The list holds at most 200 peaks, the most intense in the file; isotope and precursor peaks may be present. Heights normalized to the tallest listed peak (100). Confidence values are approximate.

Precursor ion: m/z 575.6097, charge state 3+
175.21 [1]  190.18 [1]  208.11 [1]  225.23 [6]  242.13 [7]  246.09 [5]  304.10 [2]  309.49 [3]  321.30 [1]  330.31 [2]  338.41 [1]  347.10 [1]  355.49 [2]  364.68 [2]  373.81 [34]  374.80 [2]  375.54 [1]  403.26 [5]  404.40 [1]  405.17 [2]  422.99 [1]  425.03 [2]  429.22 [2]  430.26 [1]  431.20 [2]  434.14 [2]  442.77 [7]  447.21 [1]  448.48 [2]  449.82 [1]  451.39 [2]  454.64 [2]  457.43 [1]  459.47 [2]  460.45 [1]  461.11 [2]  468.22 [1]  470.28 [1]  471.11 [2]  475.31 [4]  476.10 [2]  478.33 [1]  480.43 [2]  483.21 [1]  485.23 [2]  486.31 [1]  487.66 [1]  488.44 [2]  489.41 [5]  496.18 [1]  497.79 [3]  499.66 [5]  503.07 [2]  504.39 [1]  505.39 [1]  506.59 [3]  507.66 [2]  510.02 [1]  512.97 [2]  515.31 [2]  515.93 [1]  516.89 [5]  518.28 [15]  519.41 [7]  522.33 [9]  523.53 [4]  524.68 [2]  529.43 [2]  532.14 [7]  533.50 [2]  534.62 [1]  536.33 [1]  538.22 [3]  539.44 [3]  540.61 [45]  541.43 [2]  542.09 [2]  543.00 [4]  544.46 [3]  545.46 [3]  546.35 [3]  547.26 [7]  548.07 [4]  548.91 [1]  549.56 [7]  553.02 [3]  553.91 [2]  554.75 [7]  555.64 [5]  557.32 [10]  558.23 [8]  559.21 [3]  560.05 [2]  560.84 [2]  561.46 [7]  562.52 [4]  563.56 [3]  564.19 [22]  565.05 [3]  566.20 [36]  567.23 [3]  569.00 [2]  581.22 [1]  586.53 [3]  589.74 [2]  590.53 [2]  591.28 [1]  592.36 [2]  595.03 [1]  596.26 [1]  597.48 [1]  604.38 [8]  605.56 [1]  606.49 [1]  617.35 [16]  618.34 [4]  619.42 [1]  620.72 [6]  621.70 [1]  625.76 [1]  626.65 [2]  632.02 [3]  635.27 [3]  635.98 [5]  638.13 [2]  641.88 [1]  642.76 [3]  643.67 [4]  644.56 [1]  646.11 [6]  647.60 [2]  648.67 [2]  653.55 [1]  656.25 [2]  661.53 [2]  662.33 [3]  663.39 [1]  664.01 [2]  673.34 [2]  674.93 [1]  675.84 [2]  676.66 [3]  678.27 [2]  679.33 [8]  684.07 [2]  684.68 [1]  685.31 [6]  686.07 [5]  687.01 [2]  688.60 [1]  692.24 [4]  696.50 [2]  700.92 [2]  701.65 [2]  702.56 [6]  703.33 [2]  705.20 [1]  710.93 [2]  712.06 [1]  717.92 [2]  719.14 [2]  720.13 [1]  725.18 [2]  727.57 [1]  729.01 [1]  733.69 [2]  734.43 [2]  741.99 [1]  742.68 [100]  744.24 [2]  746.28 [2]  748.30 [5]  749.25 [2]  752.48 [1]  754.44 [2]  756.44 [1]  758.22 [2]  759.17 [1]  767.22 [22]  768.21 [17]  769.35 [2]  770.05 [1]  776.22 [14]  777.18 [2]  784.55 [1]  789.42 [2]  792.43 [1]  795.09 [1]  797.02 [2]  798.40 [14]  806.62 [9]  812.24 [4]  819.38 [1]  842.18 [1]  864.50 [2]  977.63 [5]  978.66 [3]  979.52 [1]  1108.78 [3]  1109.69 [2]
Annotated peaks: 304.10 y2, 403.26 y3, 518.28 y4, 617.35 y5, 748.30 y6, 564.19 y9++, 742.68 y12++, 806.62 y13++, 242.13 b2, 485.23 b4, 864.50 b7, 776.22 b13++, 767.22 b13-H2O++, 404.40 y3 13C, 519.41 y4 13C, 618.34 y5 13C
Peptide: LQNEIEDLMVDVER, carrying a sodium ion in place of a proton (+21.982 Da) at an undetermined site
Estimated confidence: highly likely, 90%

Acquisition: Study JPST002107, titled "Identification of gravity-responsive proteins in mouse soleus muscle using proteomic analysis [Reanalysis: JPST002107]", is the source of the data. This sample is of Mus musculus origin. The sample: strain: C57BL/6J; material: soleus muscle; treatment: hypergravity. Enzyme: trypsin. Acquisition was done on LTQ Orbitrap Elite. Fragment masses are of low resolution, good to about 0.5 m/z.